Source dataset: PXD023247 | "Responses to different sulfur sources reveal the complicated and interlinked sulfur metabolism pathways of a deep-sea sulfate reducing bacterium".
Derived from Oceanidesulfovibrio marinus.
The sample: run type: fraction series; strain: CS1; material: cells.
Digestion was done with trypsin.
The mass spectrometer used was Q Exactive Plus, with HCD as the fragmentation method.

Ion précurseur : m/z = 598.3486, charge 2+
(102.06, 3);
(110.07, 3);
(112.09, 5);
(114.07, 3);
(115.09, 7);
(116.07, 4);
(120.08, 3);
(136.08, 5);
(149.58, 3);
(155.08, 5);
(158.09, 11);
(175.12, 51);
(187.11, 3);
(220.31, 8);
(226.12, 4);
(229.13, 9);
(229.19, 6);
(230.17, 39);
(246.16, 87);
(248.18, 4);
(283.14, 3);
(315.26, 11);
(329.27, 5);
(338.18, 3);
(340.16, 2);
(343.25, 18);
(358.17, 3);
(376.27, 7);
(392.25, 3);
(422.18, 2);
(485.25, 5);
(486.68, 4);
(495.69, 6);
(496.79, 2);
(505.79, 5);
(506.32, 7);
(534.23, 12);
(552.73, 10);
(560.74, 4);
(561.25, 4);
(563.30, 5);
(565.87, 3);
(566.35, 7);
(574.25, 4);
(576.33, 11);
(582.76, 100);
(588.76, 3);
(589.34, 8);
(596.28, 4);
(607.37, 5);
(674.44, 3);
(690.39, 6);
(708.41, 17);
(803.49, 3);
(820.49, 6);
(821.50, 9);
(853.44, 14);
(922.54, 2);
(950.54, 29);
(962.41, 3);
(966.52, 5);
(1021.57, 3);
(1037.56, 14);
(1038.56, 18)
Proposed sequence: [+229.1629]-LYTTIEAR
Match probability: 0.99
Modified residues: a TMT 6/10/11-plex tag on the N-terminus | Monoisotopic mass: 1194.6811 Da | Matched intensity: 52% | Cleavages seen: 7 of 7 | Protein: Pyridoxal phosphate-dependent aminotransferase (DQK91_08475, A0A6P1ZIV0) | Taxon: Oceanidesulfovibrio marinus | Observed mass: 1194.683 Da
Matched peaks: 102.06 (immonium E), 112.09 (immonium R-NH3), 136.08 (immonium Y), 158.09 (y1-NH3+), 175.12 (y1+), 229.13 (y2-NH3+), 230.17 (tag ion), 246.16 (y2+), 315.26 (a1+), 343.25 (b1+), 358.17 (y3-NH3+), 506.32 (b2+), 589.34 (parent-H2O++), 607.37 (b3+), 708.41 (b4+), 803.49 (b5-H2O+), 821.50 (b5+), 853.44 (y7+), 922.54 (a6+), 950.54 (b6+), 1021.57 (b7+)